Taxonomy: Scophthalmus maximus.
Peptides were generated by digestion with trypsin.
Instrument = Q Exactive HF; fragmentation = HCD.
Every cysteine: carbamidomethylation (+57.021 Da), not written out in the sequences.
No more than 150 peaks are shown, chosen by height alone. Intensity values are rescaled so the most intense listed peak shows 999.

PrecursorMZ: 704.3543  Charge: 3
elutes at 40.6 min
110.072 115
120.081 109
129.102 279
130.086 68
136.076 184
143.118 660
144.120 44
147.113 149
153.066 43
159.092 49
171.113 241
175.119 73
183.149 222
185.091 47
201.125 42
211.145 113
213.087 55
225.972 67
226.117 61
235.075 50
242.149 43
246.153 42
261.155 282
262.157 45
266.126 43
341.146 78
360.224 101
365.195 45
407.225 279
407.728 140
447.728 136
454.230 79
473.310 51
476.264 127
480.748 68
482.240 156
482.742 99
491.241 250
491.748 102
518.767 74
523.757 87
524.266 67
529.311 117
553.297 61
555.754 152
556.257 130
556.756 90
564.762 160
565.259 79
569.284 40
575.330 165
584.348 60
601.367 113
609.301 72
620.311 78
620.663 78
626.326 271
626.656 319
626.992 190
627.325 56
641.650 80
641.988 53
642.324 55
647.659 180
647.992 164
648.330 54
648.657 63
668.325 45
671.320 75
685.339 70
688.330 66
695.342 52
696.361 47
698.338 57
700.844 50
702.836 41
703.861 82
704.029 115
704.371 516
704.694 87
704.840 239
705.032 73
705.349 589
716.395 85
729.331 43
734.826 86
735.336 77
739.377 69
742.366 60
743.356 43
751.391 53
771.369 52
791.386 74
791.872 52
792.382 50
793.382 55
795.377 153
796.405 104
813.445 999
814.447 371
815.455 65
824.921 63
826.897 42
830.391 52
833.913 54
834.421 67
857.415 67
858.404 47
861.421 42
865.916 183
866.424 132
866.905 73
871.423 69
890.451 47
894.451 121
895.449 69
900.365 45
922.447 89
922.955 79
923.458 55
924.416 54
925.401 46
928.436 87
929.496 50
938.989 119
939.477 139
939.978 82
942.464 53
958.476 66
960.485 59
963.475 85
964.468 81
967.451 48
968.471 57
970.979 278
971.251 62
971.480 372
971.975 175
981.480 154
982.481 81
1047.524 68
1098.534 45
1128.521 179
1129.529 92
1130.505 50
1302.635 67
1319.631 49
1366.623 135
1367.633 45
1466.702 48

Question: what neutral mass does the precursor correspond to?
M = (m/z − 1.00728) × 3 = 2110.041 Da.

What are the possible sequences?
{"AVPLAGHVGFDSM(ox)PDQLVNK": "90%"}

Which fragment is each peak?
110.07 -> immonium H; 120.08 -> immonium F; 129.10 -> y1-H2O; 130.09 -> y1-NH3; 143.12 -> a2; 144.12 -> a2 13C; 147.11 -> y1; 171.11 -> b2; 183.15 -> internal PL-CO; 185.09 -> internal PD-CO; 211.15 -> internal PL; 213.09 -> internal PD; 235.08 -> internal SM(ox); 242.15 -> internal QL; 261.16 -> y2; 262.16 -> y2 13C; 266.13 -> internal AGH; 341.15 -> internal PDQ; 360.22 -> y3; 365.20 -> internal AGHV; 407.23 -> y7^2; 407.73 -> y7^2 13C; 454.23 -> internal PDQL; 473.31 -> y4; 476.26 -> internal PLAGH; 480.75 -> y8^2; 524.27 -> y9^2; 553.30 -> internal PDQLV; 575.33 -> internal PLAGHV; 584.35 -> y5-NH3; 601.37 -> y5; 647.66 -> y18^3; 647.99 -> y18^3 13C; 648.33 -> y18^3 13C2; 698.34 -> b14^2; 716.40 -> y6; 793.38 -> y14-NH3^2; 796.41 -> y7-NH3; 813.45 -> y7; 814.45 -> y7 13C; 815.46 -> y7 13C2; 830.39 -> y15^2; 833.91 -> y16-CH4SO^2; 834.42 -> y16-CH4SO^2 13C; 865.92 -> y16^2; 866.42 -> y16^2 13C; 890.45 -> y17-CH4SO^2; 922.45 -> y17^2; 922.96 -> y17^2 13C; 923.46 -> y17^2 13C2; 942.46 -> y8-H2O; 960.49 -> y8; 970.98 -> y18^2; 971.48 -> y18^2 13C; 971.98 -> y18^2 13C2; 1047.52 -> y9; 1098.53 -> y10-CH4SO; 1302.64 -> y12-CH4SO; 1366.62 -> y12; 1367.63 -> y12 13C